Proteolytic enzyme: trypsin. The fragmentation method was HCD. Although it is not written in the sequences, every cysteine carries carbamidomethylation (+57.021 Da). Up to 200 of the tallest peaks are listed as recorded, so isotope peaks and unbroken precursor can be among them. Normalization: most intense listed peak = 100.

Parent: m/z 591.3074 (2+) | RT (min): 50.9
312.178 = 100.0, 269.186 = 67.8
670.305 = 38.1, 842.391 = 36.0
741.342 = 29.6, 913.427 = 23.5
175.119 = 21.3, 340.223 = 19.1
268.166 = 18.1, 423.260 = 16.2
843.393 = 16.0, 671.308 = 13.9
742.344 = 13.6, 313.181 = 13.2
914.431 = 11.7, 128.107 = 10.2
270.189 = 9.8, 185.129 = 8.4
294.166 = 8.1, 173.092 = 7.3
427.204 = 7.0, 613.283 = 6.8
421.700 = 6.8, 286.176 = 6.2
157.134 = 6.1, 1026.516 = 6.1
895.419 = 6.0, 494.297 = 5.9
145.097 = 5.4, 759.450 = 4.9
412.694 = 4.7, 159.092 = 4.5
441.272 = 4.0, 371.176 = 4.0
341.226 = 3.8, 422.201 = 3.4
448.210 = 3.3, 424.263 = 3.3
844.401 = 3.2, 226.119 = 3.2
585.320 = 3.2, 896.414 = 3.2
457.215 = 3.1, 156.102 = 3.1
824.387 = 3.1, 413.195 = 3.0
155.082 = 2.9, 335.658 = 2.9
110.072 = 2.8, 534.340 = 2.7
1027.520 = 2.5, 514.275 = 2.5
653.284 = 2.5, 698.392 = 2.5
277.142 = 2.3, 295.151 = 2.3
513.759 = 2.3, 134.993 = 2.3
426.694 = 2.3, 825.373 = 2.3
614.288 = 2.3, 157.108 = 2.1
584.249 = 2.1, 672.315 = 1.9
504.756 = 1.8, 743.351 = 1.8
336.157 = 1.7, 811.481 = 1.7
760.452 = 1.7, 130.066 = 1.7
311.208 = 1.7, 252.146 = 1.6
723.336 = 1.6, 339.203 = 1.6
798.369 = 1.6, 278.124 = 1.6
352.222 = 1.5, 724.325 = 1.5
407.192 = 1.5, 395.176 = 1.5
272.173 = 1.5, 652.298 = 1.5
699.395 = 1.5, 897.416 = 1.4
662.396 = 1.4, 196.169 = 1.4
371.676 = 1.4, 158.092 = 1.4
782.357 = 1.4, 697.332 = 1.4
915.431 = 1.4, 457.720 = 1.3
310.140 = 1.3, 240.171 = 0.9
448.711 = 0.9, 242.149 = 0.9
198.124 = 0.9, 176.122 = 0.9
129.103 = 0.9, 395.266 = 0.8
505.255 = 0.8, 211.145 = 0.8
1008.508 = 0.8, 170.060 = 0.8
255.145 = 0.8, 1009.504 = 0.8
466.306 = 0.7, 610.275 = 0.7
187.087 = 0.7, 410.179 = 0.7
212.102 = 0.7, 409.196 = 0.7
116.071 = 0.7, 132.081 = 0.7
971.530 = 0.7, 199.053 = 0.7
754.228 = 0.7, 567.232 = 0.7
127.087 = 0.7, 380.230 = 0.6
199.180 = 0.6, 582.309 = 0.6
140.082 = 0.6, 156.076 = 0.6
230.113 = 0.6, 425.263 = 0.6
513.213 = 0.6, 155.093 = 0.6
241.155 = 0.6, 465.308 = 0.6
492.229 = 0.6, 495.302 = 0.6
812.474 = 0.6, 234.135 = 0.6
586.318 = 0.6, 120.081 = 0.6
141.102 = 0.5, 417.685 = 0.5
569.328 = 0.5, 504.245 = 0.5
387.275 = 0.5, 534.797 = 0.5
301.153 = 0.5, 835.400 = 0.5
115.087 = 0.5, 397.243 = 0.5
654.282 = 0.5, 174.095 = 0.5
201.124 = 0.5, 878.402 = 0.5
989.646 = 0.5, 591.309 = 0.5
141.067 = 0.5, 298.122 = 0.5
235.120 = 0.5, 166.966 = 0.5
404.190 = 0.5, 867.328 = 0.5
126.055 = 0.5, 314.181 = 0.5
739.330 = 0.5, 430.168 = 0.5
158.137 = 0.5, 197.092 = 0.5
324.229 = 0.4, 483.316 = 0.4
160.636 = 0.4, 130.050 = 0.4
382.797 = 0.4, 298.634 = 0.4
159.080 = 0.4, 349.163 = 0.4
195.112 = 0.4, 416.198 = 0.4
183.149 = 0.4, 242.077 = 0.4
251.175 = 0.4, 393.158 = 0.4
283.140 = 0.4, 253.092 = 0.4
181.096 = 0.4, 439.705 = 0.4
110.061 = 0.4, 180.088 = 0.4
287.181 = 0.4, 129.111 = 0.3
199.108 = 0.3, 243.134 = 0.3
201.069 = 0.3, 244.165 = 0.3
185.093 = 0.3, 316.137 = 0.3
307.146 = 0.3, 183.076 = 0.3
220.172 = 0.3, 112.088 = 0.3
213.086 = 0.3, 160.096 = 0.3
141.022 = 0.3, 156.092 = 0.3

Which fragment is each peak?
312.178 is y2 | 269.186 is b2 | 670.305 is y5 | 842.391 is y7 | 741.342 is y6 | 913.427 is y8 | 175.119 is y1 | 340.223 is b3 | 268.166 is internal LAT-H2O | 423.260 is b4-H2O | 843.393 is y7 iso1 | 671.308 is y5 iso1 | 742.344 is y6 iso1 | 313.181 is y2 iso1 | 914.431 is y8 iso1 | 128.107 is a1 | 270.189 is b2 iso1 | 185.129 is internal LA | 294.166 is y2-H2O | 173.092 is internal AT | 427.204 is y3 | 613.283 is y4 | 421.700 is y7++ | 286.176 is internal LAT | 157.134 is internal LA-CO | 1026.516 is y9 | 895.419 is y8-H2O | 494.297 is b5-H2O | 145.097 is internal AT-CO | 412.694 is y7-H2O++ | 159.092 is W immonium | 441.272 is b4 | 371.176 is y6++ | 341.226 is b3 iso1 | 422.201 is y7++ iso1 | 448.210 is y8-H2O++ | 424.263 is b4-H2O iso1 | 844.401 is y7 iso2 | 457.215 is y8++ | 156.102 is b1 | 824.387 is y7-H2O | 413.195 is y7-H2O++ iso1 | 155.082 is internal AT-H2O | 335.658 is y5++ | 110.072 is H immonium | 1027.520 is y9 iso1 | 653.284 is y5-NH3 | 295.151 is y2-NH3 | 513.759 is y9++ | 614.288 is y4 iso1 | 157.108 is y1-H2O | 672.315 is y5 iso2 | 504.756 is y9-H2O++ | 743.351 is y6 iso2 | 336.157 is y5++ iso1 | 723.336 is y6-H2O | 652.298 is y5-H2O | 371.676 is y6++ iso1 | 158.092 is y1-NH3 | 915.431 is y8 iso2 | 457.720 is y8++ iso1 | 448.711 is y8-H2O++ iso1 | 176.122 is y1 iso1 | 505.255 is y9-H2O++ iso1 | 1008.508 is y9-H2O | 1009.504 is y9-H2O iso1 | 410.179 is y3-NH3 | 212.102 is internal TAG-H2O | 409.196 is y3-H2O | 230.113 is internal TAG | 425.263 is b4-H2O iso2 | 495.302 is b5-H2O iso1 | 569.328 is b6 | 301.153 is internal ATAG | 654.282 is y5-NH3 iso1 | 174.095 is internal AT iso1 | 591.309 is precursor++ | 158.137 is internal LA-CO iso1 | 251.175 is b2-H2O | 253.092 is internal DH | 287.181 is internal LAT iso1 | 129.111 is a1 iso1 | 112.088 is R-NH3 immonium | 160.096 is W immonium iso1

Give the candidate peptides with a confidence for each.
- [Acetyl]-ILATAGWDHR: 99%

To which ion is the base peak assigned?
At m/z 312.178 the ion is y2, which denotes the last 2 residues (HR), charge 1+.

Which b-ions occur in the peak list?
b1, b2, b3, b4 and b6.

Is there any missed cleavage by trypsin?
No missed sites.